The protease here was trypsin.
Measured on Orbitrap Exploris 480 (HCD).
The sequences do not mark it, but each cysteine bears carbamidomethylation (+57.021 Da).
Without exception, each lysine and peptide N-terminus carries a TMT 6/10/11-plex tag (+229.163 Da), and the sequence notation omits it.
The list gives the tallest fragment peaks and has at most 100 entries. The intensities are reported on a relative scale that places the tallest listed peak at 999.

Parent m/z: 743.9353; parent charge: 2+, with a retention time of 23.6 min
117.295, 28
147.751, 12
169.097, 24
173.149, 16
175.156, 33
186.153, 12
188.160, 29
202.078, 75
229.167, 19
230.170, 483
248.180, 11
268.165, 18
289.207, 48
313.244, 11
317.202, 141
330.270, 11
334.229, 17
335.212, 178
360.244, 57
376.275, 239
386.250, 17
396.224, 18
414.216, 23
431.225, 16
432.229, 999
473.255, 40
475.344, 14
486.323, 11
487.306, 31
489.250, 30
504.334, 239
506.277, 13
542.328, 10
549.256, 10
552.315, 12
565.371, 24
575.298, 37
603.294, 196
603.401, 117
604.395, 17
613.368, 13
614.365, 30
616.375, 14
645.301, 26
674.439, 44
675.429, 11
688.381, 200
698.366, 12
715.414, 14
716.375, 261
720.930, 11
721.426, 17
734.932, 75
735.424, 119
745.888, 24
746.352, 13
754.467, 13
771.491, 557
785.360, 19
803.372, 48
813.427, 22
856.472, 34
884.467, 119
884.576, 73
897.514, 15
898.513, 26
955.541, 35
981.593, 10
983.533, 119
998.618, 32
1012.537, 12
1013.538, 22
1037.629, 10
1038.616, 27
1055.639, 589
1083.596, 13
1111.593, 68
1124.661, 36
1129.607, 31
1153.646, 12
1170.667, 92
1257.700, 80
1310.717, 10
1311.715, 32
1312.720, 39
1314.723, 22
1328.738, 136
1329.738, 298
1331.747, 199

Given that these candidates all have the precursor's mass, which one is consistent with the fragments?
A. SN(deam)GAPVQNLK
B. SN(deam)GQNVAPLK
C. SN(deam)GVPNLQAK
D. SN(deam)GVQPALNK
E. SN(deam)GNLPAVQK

Answer: E

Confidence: 0.99
Matched peaks:
y1	376.28
y2	504.33
y3	603.40
y4	674.44
y5	771.49
y5²⁺	386.25
y6	884.58
y7	998.62
y8	1055.64
y9	1170.67
b1	317.20
b2	432.23
b3	489.25
b4	603.29
b5	716.38
b6	813.43
b7	884.47
b8	983.53
b9	1111.59
y2-H2O	486.32
y2-NH3	487.31
y5-NH3	754.47
y7-NH3	981.59
y8-NH3	1038.62
y9-NH3	1153.65
b2-H2O	414.22
b5-H2O	698.37
a1	289.21
a4	575.30
a5	688.38
a7	856.47
a8	955.54
a9	1083.60
precursor-H2O²⁺	734.93
precursor-NH3²⁺	735.42
internal-PA	169.10
internal-PAV	268.17
internal-NLPA	396.22
intact tag	230.17